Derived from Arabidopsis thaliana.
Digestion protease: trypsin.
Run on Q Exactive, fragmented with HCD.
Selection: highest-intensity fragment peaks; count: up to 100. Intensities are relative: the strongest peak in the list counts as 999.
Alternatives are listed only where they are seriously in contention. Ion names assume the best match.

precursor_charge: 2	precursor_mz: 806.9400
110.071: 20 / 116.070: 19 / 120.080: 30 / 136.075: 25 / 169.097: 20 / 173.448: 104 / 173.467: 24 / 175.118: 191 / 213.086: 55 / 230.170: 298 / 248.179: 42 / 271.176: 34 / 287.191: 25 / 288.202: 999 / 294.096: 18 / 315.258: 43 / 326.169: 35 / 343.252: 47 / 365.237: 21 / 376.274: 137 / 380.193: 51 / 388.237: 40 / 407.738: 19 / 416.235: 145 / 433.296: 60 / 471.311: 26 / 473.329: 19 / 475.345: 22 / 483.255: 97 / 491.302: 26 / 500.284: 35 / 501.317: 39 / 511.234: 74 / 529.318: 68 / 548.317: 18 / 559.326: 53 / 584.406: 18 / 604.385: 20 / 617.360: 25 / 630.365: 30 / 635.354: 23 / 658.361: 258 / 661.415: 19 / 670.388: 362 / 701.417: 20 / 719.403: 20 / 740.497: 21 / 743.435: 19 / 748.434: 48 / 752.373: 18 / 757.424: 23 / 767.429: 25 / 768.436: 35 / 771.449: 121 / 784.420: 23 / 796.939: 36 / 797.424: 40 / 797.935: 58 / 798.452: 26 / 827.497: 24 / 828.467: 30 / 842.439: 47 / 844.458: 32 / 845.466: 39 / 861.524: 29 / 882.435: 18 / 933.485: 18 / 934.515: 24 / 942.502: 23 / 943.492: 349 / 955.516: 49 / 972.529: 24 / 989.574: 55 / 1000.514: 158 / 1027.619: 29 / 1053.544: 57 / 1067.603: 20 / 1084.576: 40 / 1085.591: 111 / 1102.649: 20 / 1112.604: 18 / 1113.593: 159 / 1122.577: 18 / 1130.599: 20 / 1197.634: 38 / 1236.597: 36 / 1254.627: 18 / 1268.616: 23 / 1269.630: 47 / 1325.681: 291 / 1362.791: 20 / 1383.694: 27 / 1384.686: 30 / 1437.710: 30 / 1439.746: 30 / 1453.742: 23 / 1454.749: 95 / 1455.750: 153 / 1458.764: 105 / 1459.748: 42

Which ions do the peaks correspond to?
{"y1 +R": 175.12, "y2 +I": 288.20, "y4 +PD": 500.28, "y6 +GL": 670.39, "y8 +GD": 842.44, "y9 +I": 955.52, "y10 +E": 1084.58, "y11 +I": 1197.63, "b1 +[TMT6plex]-G": 287.19, "b2 +E": 416.24, "b3 +I": 529.32, "b4 +E": 658.36, "b5 +I": 771.45, "b6 +G": 828.47, "b7 +D": 943.49, "b8 +G": 1000.51, "b9 +L": 1113.59, "b11 +PD": 1325.68, "y2-NH3": 271.18, "y4-NH3": 483.26, "a2": 388.24, "a3": 501.32, "a4": 630.37, "precursor-H2O²⁺": 797.94, "int(PD)": 213.09, "int(LPD)": 326.17, "cleaved tag": 230.17}

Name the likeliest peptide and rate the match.
1) [TMT6plex]-GEIEIGDGLPDIR (99%)

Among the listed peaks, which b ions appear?
b1, b2, b3, b4, b5, b6, b7, b8, b9 and b11.

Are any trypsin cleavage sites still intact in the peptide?
Missed cleavages: none.